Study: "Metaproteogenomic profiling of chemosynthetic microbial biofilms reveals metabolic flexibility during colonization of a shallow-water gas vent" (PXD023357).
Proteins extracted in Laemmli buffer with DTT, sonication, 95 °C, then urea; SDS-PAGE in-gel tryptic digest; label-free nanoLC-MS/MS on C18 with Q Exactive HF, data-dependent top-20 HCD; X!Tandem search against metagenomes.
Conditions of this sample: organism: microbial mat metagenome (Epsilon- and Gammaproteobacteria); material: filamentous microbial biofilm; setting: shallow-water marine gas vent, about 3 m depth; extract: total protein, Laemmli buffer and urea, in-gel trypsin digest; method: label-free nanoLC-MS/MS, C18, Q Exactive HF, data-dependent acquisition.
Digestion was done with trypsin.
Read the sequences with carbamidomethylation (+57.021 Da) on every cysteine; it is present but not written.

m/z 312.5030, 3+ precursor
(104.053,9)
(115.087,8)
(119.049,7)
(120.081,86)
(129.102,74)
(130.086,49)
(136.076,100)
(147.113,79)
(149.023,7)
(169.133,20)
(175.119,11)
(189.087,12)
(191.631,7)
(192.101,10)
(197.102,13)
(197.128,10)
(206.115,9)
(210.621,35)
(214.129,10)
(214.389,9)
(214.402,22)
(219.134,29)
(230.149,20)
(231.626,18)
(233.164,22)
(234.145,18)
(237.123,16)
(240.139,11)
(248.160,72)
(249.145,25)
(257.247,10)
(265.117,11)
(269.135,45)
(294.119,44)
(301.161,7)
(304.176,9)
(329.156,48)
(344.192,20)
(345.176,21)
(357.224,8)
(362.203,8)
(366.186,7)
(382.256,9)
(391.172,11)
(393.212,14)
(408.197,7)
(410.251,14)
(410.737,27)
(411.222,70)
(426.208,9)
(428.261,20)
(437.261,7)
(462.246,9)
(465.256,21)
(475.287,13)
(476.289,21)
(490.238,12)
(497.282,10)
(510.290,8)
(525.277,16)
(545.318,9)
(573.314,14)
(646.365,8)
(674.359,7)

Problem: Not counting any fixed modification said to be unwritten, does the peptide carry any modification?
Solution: None.

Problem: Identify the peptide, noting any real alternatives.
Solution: DGRPVYTK (prob. 99%)

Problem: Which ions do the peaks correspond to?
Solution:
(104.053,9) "unknown"
(115.087,8) "unknown"
(119.049,7) "unknown"
(120.081,86) "unknown"
(129.102,74) "y1-H2O"
(130.086,49) "y1-NH3"
(136.076,100) "immonium Y"
(147.113,79) "y1"
(149.023,7) "unknown"
(169.133,20) "unknown"
(175.119,11) "unknown"
(189.087,12) "unknown"
(191.631,7) "unknown"
(192.101,10) "unknown"
(197.102,13) "unknown"
(197.128,10) "unknown"
(206.115,9) "y3 2+"
(210.621,35) "unknown"
(214.129,10) "unknown"
(214.389,9) "unknown"
(214.402,22) "unknown"
(219.134,29) "unknown"
(230.149,20) "y2-H2O"
(231.626,18) "unknown"
(233.164,22) "unknown"
(234.145,18) "unknown"
(237.123,16) "unknown"
(240.139,11) "unknown"
(248.160,72) "y2"
(249.145,25) "unknown"
(257.247,10) "unknown"
(265.117,11) "unknown"
(269.135,45) "unknown"
(294.119,44) "unknown"
(301.161,7) "a3"
(304.176,9) "y5 2+"
(329.156,48) "b3"
(344.192,20) "unknown"
(345.176,21) "unknown"
(357.224,8) "unknown"
(362.203,8) "unknown"
(366.186,7) "unknown"
(382.256,9) "unknown"
(391.172,11) "unknown"
(393.212,14) "y3-H2O"
(408.197,7) "b4-H2O"
(410.251,14) "int GRPV"
(410.737,27) "y7 2+"
(411.222,70) "y3"
(426.208,9) "b4"
(428.261,20) "unknown"
(437.261,7) "unknown"
(462.246,9) "unknown"
(465.256,21) "unknown"
(475.287,13) "unknown"
(476.289,21) "unknown"
(490.238,12) "unknown"
(497.282,10) "a5"
(510.290,8) "y4"
(525.277,16) "b5"
(545.318,9) "unknown"
(573.314,14) "unknown"
(646.365,8) "unknown"
(674.359,7) "unknown"

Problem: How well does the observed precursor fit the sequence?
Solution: Calculation gives m/z 312.5030, hence an error of -0.1 ppm.